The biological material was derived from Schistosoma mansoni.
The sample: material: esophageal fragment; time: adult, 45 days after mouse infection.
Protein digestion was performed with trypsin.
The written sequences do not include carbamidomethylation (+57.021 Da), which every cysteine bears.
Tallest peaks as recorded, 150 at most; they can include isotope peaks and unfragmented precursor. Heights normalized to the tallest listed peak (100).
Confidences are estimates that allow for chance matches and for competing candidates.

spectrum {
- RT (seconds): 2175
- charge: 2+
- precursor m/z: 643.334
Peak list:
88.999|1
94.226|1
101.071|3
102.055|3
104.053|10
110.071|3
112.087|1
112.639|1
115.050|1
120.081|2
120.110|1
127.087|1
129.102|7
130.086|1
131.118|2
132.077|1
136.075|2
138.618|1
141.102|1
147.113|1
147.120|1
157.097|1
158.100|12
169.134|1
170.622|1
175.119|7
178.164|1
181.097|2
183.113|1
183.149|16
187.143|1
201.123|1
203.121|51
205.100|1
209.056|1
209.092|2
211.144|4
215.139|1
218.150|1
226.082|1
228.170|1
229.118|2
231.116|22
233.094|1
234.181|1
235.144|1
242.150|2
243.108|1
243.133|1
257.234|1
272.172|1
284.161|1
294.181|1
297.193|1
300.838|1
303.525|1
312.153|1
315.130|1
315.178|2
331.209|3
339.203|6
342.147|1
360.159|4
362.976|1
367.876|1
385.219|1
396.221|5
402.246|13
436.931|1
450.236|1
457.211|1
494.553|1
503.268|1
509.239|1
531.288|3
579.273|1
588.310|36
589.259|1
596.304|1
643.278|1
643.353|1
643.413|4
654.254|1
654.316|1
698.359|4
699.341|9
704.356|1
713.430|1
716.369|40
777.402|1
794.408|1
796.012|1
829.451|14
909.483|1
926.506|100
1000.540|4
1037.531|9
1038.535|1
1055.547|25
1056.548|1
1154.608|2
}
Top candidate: MVEPIQGEAGVR
Confidence: 99%
Mods: none
Molecular formula: C54H92N16O18S
Calculated mass: 1284.6496 Da
Precursor neutral mass: 1284.653 Da
Termini: one end was not made by the enzyme
Fragment ions:
101.071 → imm. Q
102.055 → imm. E
104.053 → imm. M
112.087 → imm. R-17
129.102 → int. GV-28
157.097 → int. GV
175.119 → y(1)
183.149 → int. PI-28
201.123 → int. VE-28
203.121 → a(2)
211.144 → int. PI
229.118 → int. VE
231.116 → b(2)
242.150 → int. IQ
315.130 → int. QGE
331.209 → y(3)
339.203 → int. PIQ
342.147 → b(3)-18
360.159 → b(3)
385.219 → y(4)-17
396.221 → int. PIQG
402.246 → y(4)
457.211 → b(4)
531.288 → y(5)
588.310 → y(6)
596.304 → int. PIQGEA
698.359 → b(6)
699.341 → y(7)-17
716.369 → y(7)
829.451 → y(8)
909.483 → y(9)-17
926.506 → y(9)
1037.531 → y(10)-18
1038.535 → y(10)-18 isotope
1055.547 → y(10)
1056.548 → y(10) isotope
1154.608 → y(11)